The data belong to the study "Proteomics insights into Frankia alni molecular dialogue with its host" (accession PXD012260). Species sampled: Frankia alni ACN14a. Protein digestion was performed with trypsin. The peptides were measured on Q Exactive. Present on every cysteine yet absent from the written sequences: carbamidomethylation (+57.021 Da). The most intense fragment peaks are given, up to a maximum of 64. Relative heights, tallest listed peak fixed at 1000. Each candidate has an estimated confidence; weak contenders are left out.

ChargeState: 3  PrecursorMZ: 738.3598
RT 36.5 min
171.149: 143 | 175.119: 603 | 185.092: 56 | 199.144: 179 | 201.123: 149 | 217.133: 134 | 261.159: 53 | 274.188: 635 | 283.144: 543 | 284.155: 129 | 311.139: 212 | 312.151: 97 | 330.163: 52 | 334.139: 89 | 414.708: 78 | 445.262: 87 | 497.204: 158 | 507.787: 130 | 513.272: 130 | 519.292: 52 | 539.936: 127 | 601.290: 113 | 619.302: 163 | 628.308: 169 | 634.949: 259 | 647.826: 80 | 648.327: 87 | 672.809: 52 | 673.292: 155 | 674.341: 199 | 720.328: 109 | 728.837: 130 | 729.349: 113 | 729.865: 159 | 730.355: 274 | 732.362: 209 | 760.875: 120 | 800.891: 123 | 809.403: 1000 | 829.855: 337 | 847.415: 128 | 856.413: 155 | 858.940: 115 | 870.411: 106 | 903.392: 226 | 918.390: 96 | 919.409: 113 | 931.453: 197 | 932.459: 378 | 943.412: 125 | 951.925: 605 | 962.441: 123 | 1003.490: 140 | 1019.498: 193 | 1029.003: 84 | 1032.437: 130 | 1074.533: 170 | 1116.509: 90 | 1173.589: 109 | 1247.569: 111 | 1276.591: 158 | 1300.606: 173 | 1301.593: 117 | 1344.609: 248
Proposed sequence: YFADVPPEGQPPTDRGPDVR
Assignment confidence: fairly high, 90%
Alternative assignments: nothing close
Mods: none; Calculated monoisotopic mass: 2212.0549 Da; Cleavages seen: 7 of 19; Protein: Beta-ureidopropionase (Beta-alanine synthase) (N-carbamoyl-beta-alanine amidohydrolase) (FRAAL0165, Q0RU99); Residues: 69-88; Species: Frankia alni; Measured neutral mass: 2212.058 Da
Peak identities: 175.119 -> y1 | 274.188 -> y2 | 647.826 -> y12^2+ | 760.875 -> y14^2+ | 809.403 -> y15^2+ | 858.940 -> y16^2+ | 311.139 -> b2 | 497.204 -> b4 | 800.891 -> y15-NH3^2+ | 283.144 -> a2 | 732.362 -> p-H2O^3+ | 334.139 -> int. FAD | 648.327 -> y12^2+ M+1